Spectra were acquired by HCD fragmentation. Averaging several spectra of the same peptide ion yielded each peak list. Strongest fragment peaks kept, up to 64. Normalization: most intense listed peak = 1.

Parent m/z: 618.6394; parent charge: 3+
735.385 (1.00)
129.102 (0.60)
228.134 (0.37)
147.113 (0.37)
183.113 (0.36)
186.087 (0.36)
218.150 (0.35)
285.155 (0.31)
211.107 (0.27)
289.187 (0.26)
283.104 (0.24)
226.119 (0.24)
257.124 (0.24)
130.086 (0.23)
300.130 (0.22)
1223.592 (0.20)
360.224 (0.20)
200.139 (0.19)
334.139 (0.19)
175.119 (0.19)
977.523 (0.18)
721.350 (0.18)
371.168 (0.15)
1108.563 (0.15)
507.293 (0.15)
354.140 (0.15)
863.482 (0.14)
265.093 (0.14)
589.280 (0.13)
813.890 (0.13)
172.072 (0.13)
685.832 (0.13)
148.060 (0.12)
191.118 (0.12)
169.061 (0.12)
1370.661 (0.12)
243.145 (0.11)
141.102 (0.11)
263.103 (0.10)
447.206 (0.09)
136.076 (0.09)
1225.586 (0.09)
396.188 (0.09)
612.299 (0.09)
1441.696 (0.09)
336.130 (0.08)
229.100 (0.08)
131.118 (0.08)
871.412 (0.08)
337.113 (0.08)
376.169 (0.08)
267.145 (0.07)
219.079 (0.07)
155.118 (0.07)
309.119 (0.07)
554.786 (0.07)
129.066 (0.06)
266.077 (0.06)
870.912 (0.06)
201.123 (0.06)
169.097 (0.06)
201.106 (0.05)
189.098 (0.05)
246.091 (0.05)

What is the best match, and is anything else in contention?
INGQAFDMNKPMFAAAK
Reliability: very high

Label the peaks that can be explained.
147.113 → y1
218.150 → y2
289.187 → y3
360.224 → y4
507.293 → y5
735.385 → y7
863.482 → y8
977.523 → y9
1108.563 → y10
554.786 → y10(2+)
1223.592 → y11
612.299 → y11(2+)
1370.661 → y12
685.832 → y12(2+)
1441.696 → y13
721.350 → y13(2+)
813.890 → y15(2+)
870.912 → y16(2+)
228.134 → b2
285.155 → b3
129.102 → y1-H2O
130.086 → y1-NH3
201.123 → y2-NH3
211.107 → b2-NH3
267.145 → b3-H2O
396.188 → b4-NH3
200.139 → a2
172.072 → internal-NG
186.087 → internal-GQ
201.106 → internal-PM-CO
229.100 → internal-PM
243.145 → internal-NK
246.091 → internal-MN
257.124 → internal-GQA
263.103 → internal-FD
300.130 → internal-NGQ
334.139 → internal-AFD
371.168 → internal-NGQA
376.169 → internal-PMF
447.206 → internal-PMFA
589.280 → internal-PMFAAA
871.412 → y16(2+) 13C

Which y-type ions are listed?
y1, y2, y3, y4, y5, y7, y8, y9, y10, y11, y12, y13, y15 and y16.

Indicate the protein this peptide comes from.
Multicopper oxidase CueO (cueO, P36649), residues 410 to 426.